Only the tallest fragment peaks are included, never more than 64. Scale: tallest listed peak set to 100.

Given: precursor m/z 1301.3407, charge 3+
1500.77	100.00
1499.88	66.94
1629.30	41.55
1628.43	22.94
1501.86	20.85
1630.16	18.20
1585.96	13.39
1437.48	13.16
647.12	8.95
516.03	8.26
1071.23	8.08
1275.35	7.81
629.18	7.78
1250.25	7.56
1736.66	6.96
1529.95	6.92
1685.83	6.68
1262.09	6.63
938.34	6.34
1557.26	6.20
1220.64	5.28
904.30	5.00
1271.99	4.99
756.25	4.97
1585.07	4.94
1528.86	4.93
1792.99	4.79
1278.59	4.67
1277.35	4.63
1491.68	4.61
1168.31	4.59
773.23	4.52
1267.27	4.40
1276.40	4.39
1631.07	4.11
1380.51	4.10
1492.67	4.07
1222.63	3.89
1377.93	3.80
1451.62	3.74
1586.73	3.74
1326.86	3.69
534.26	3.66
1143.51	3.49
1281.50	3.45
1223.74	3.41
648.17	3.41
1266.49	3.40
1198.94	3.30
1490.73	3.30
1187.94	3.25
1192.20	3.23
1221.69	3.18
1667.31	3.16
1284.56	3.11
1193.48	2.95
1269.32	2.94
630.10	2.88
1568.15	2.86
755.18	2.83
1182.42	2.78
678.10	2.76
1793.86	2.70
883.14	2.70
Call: (+57.02)-C(+57.02)TNTISGIPFNSISLVNVYRPGVHC(+57.02)ADVEVIATLK
Reliability: low
Fragment assignments:
- y27++, 1499.88
- b29++, 1629.30
- y30++, 1628.43
- y13-NH3, 1437.48
- b5, 647.12
- b4-H2O, 516.03
- y19++, 1071.23
- b5-H2O, 629.18
- b17++, 938.34
- y22++, 1220.64
- b8, 904.30
- y23++, 1277.35
- b4, 534.26
- b5 isotope, 648.17

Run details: Protease: trypsin. Fragmentation | CID. Fragment m/z values are accurate only to about 0.5.